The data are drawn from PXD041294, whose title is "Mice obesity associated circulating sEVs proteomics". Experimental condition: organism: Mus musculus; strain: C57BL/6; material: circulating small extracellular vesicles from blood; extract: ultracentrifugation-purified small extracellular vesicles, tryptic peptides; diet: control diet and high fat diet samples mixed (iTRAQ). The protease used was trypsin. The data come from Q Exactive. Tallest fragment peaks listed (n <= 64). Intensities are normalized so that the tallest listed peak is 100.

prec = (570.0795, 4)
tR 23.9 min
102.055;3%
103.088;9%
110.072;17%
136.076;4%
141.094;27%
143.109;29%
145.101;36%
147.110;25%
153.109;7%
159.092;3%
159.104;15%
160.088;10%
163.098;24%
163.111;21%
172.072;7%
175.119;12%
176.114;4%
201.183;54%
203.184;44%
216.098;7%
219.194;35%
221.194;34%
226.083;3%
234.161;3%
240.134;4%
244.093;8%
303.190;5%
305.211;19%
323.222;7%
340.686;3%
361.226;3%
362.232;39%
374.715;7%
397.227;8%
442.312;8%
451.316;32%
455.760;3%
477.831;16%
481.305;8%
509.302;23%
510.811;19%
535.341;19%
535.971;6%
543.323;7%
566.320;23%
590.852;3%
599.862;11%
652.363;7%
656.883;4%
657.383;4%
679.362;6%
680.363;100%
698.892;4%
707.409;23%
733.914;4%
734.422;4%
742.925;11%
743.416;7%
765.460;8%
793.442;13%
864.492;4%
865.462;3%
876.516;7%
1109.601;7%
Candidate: [iTRAQ8plex]-GFGNIATNEDAK[iTRAQ8plex]K[iTRAQ8plex] (prob. 99%)
PTMs: an iTRAQ 8-plex tag on the N-terminus, an iTRAQ 8-plex tag on K12 and an iTRAQ 8-plex tag on K13
Error: -0.2 ppm
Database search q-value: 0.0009
Stretches of unproven order: none
Fragment assignments: 680.363 = b(4), 362.232 = b(1), 451.316 = y(1), 566.320 = b(3), 509.302 = b(2), 707.409 = y(7)^2, 305.211 = intact tag, 535.341 = y(4)^2, 477.831 = y(3)^2, 793.442 = b(5), 742.925 = y(8)^2, 599.862 = y(5)^2, 442.312 = y(2)^2, 481.305 = a(2), 652.363 = a(4), 657.383 = y(6)^2 M+1, 656.883 = y(6)^2, 734.422 = y(8)-18^2 M+1, 698.892 = y(7)-17^2, 733.914 = y(8)-18^2, 102.055 = E immonium, 590.852 = y(5)-18^2